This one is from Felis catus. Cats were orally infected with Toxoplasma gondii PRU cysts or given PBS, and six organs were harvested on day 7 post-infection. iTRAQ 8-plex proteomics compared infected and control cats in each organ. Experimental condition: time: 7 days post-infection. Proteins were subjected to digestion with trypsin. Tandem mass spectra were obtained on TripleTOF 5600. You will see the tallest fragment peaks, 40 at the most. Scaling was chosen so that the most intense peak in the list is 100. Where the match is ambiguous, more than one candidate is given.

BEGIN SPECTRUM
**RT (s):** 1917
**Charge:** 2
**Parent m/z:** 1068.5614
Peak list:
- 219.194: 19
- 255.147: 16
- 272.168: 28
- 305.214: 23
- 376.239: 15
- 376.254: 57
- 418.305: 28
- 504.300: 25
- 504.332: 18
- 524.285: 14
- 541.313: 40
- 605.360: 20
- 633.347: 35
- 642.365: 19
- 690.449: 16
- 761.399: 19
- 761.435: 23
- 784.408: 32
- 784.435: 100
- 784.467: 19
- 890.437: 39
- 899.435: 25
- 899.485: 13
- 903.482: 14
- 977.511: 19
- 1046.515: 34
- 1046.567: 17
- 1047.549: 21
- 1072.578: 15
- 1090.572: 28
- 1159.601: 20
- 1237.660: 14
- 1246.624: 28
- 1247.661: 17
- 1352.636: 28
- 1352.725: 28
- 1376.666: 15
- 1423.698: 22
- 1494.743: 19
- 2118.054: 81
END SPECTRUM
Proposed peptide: [iTRAQ8plex]-AQEQESIFDAATPATPR, 99%
Modifications: an iTRAQ 8-plex tag on the N-terminus | Precursor error: +13.1 ppm | Intensity explained: 58% | Bond coverage: 13 of 16 | Protein: Cyclin G associated kinase (GAK, A0ABI7VUM1) | Organism: Felis catus | Residues the ladder does not order: P13-T15, P16-R17
Interpreted peaks: y2-NH3 (255.147), y2 (272.168), cleaved tag (305.214), b1 (376.254), b2 (504.300), y5-NH3 (524.285), y5 (541.313), a3 (605.360), b3 (633.347), y6 (642.365), b4 (761.399), y8 (784.435), b5 (890.437), y10 (1046.515), b7-H2O (1072.578), b7 (1090.572), y11 (1159.601), b8 (1237.660), y12 (1246.624), b10 (1423.698), b11 (1494.743)